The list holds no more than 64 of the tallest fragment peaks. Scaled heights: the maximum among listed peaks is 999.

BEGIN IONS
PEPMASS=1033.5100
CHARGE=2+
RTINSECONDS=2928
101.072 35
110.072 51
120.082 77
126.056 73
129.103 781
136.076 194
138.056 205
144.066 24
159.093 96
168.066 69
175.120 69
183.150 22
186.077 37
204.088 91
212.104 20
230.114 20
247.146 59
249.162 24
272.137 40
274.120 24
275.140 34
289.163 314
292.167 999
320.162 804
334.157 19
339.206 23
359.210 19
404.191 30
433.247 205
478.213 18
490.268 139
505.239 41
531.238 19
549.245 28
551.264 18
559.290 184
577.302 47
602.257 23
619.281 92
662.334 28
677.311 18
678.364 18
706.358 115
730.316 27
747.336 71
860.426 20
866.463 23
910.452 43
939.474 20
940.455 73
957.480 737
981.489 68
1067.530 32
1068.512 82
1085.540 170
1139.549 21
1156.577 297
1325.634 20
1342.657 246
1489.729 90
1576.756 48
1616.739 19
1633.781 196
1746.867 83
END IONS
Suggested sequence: (+57.02)-VYIGSFWAQPLQNTDNR (likely, 75%); else something unlisted (long shot, 25%)
Precursor neutral mass: 2065.005 Da
Ions assigned: 175.120 = y1; 289.163 = y2; 404.191 = y3; 505.239 = y4; 619.281 = y5; 747.336 = y6; 860.426 = y7; 957.480 = y8; 1085.540 = y9; 1156.577 = y10; 1342.657 = y11; 1489.729 = y12; 1576.756 = y13; 1633.781 = y14; 1746.867 = y15; 320.162 = b2; 433.247 = b3; 490.268 = b4; 577.302 = b5; 910.452 = b7; 981.489 = b8; 272.137 = y2-17; 602.257 = y5-17; 730.316 = y6-17; 939.474 = y8-18; 940.455 = y8-17; 1067.530 = y9-18; 1068.512 = y9-17; 1139.549 = y10-17; 1325.634 = y11-17; 559.290 = b5-18; 706.358 = b6-18; 129.103 = a1; 292.167 = a2; 334.157 = int(FW); 339.206 = int(QPL); 478.213 = int(GSFW); 101.072 = Imm-Q; 120.082 = Imm-F; 136.076 = Imm-Y; 159.093 = Imm-W

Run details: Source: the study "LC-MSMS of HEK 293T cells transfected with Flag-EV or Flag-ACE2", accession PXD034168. Sample from Homo sapiens. Experimental condition: strain: HEK293T; material: cell lysate; genotype: Flag empty vector; treatment: bait: none (Flag empty vector control); extract: anti-FLAG M2 immunoprecipitation, whole gel lane. Proteins were subjected to digestion with trypsin. Measured on Q Exactive HF (HCD).